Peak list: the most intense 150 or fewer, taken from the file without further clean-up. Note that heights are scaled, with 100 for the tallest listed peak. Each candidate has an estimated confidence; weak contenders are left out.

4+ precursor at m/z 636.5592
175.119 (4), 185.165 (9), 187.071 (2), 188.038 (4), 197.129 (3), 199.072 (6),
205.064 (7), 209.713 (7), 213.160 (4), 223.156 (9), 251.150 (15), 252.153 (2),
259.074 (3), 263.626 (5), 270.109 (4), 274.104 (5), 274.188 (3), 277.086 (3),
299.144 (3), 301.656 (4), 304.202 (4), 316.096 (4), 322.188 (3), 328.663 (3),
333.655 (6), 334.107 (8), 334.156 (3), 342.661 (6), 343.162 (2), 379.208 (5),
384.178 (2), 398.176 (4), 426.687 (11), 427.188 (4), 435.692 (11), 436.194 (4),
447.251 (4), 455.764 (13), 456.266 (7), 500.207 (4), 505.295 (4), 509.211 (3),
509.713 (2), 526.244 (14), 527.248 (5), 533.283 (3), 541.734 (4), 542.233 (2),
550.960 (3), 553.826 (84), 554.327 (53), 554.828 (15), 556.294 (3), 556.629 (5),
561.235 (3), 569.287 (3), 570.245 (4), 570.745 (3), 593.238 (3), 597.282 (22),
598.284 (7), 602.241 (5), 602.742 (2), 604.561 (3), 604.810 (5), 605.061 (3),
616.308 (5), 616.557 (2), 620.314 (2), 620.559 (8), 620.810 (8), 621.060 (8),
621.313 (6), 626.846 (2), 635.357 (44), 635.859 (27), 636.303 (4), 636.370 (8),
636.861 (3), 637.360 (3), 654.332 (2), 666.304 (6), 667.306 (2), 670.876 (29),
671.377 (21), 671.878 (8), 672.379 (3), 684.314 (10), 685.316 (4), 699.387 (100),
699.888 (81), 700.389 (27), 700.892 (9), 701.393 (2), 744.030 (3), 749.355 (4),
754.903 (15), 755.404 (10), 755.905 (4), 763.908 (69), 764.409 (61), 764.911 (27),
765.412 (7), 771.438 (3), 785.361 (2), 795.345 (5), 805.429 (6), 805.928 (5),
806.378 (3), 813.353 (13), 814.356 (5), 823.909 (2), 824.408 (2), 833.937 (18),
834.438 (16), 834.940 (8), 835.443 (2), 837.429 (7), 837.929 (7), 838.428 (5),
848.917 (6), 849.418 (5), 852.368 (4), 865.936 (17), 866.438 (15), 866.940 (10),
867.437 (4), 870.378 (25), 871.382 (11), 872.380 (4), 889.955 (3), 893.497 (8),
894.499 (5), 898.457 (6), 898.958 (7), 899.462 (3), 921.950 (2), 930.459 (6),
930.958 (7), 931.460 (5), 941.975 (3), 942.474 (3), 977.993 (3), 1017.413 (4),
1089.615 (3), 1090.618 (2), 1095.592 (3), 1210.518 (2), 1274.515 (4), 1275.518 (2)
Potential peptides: {"HLAGM(ox)ASEGM(ox)EGAYPVPLRSPQGR": "99%"}
PTMs: oxidation on M5 and oxidation on M10
Elemental formula: C107H171N33O35S2
Error: +0.8 ppm
Matched intensity: 84%
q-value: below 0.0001
Precursor neutral mass: 2542.208 Da
Order taken from the database: H1-L2, P17-G23
Matched peaks:
y(1)	175.119
internal-EG	187.071
internal-PV	197.129
internal-GM(ox)	205.064
a(2)	223.156
b(2)	251.150
b(2) 13C	252.153
internal-M(ox)E-H2O	259.074
b(5)^2	263.626
internal-SEG	274.104
internal-M(ox)E	277.086
b(6)^2	299.144
internal-EGM(ox)-H2O	316.096
b(3)	322.188
b(7)-H2O^2	333.655
internal-EGM(ox)	334.107
b(7)-H2O^2 13C	334.156
b(7)^2	342.661
b(7)^2 13C	343.162
b(4)	379.208
b(8)-H2O^2	398.176
b(9)-H2O^2	426.687
b(9)-H2O^2 13C	427.188
b(9)^2	435.692
b(9)^2 13C	436.194
y(8)-NH3^2	447.251
y(8)^2	455.764
y(8)^2 13C	456.266
b(10)-H2O^2	500.207
y(9)^2	505.295
b(10)^2	509.211
b(10)^2 13C	509.713
b(5)	526.244
b(5) 13C	527.248
b(6)-CH4SO	533.283
y(10)^2	553.826
y(10)^2 13C	554.327
y(10)^2 13C2	554.828
a(6)	569.287
b(12)-H2O^2	593.238
b(6)	597.282
b(6) 13C	598.284
b(12)^2	602.241
b(12)^2 13C	602.742
b(7)-CH4SO	620.314
p-CH4SO^4	620.559
p-CH4SO^4 13C	620.810
p-CH4SO^4 13C2	621.060
p-CH4SO^4 13C3	621.313
y(11)-NH3^2	626.846
b(7)-H2O	666.304
b(7)-H2O 13C	667.306
y(12)^2	670.876
y(12)^2 13C	671.377
y(12)^2 13C2	671.878
y(12)^2 13C3	672.379
b(7)	684.314
b(7) 13C	685.316
y(13)^2	699.387
y(13)^2 13C	699.888
y(13)^2 13C2	700.389
y(13)^2 13C3	700.892
b(8)-CH4SO	749.355
y(14)-H2O^2	754.903
y(14)-H2O^2 13C	755.404
y(14)-H2O^2 13C2	755.905
y(14)^2	763.908
y(14)^2 13C	764.409
y(14)^2 13C2	764.911
y(14)^2 13C3	765.412
a(8)	785.361
b(8)-H2O	795.345
y(15)-CH4SO^2	805.429
y(15)-CH4SO^2 13C	805.928
b(9)-CH4SO	806.378
b(8)	813.353
b(8) 13C	814.356
y(16)-CH4SO^2	833.937
y(16)-CH4SO^2 13C	834.438
y(16)-CH4SO^2 13C2	834.940
y(16)-CH4SO^2 13C3	835.443
y(15)^2	837.429
y(15)^2 13C	837.929
y(15)^2 13C2	838.428
b(9)-H2O	852.368
y(16)^2	865.936
y(16)^2 13C	866.438
y(16)^2 13C2	866.940
y(16)^2 13C3	867.437
b(9)	870.378
b(9) 13C	871.382
b(9) 13C2	872.380
y(8)-NH3	893.497
y(8)-NH3 13C	894.499
y(17)-CH4SO^2	898.457
y(17)-CH4SO^2 13C	898.958
y(17)-CH4SO^2 13C2	899.462
y(17)-NH3^2	921.950
y(17)^2	930.459
y(17)^2 13C	930.958
y(17)^2 13C2	931.460
b(10)	1017.413
y(10)-NH3	1089.615
y(10)-NH3 13C	1090.618
b(13)-CH4SO	1210.518
b(13)	1274.515
b(13) 13C	1275.518

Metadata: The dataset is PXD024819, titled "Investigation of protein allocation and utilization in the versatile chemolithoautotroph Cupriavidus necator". Sample: Cupriavidus necator H16. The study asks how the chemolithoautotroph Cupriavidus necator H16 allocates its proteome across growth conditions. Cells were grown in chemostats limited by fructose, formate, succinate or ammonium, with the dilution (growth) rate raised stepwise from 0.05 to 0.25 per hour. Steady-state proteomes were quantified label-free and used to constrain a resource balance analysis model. Bead-beating lysis in urea/TEAB, DTT reduction, chloroacetamide alkylation, Lys-C and trypsin digestion, SPE cleanup; nanoLC C18 (50 cm) 90 min gradient on Q Exactive HF, data-dependent top-8 acquisition, label-free. Conditions of this sample: strain: H16 (DSM 428); genome: GCA_000009285.2; material: whole cells; setting: chemostat steady state; medium: minimal medium, ammonium limitation (fructose carbon source); dilution rate: 0.25 per hour. The peptides come from proteins digested with trypsin. These are HCD spectra acquired on Q Exactive HF.